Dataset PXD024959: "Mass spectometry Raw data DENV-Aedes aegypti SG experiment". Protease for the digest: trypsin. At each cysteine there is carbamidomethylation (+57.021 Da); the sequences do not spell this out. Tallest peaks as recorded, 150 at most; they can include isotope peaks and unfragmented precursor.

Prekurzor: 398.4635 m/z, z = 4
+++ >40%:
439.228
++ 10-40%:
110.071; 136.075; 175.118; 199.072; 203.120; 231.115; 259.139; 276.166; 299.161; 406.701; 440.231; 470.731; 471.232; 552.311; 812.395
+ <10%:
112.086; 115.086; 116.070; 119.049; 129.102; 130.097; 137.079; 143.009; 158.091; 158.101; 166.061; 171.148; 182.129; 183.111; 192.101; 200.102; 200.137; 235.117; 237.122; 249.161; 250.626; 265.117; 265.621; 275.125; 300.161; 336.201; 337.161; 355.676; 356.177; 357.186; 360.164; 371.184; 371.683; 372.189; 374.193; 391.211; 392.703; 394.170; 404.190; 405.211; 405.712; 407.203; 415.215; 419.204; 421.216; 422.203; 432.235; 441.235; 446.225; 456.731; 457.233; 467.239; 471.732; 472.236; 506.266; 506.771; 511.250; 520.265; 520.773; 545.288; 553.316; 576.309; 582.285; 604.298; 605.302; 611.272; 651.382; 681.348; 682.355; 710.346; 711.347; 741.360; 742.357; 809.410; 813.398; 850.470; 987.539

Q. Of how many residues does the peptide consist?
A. It contains 13 residues.

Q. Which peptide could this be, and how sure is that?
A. MVVHHHAQVIYTR - confident

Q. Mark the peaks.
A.
  110.071 imm(H)
  112.086 imm(R-NH3)
  136.075 imm(Y)
  137.079 imm(Y) iso1
  158.091 y1-NH3
  175.118 y1
  200.102 internal AQ
  203.120 a2
  231.115 b2
  237.122 internal YT-CO
  259.139 y2-NH3
  265.117 internal YT
  275.125 internal HH
  276.166 y2
  336.201 internal VVH
  337.161 internal HAQ
  371.184 b6++
  371.683 b6++ iso1
  372.189 b6++ iso2
  374.193 internal VHH
  406.701 b7++
  407.203 b7++ iso1
  421.216 y3-H2O
  422.203 y3-NH3
  439.228 y3
  440.231 y3 iso1
  441.235 y3 iso2
  467.239 b4
  470.731 b8++
  471.232 b8++ iso1
  471.732 b8++ iso2
  472.236 b8++ iso3
  511.250 internal VHHH
  520.265 b9++
  552.311 y4
  553.316 y4 iso1
  576.309 a5
  604.298 b5
  605.302 b5 iso1
  651.382 y5
  741.360 b6
  812.395 b7
  813.398 b7 iso1
  850.470 y7
  987.539 y8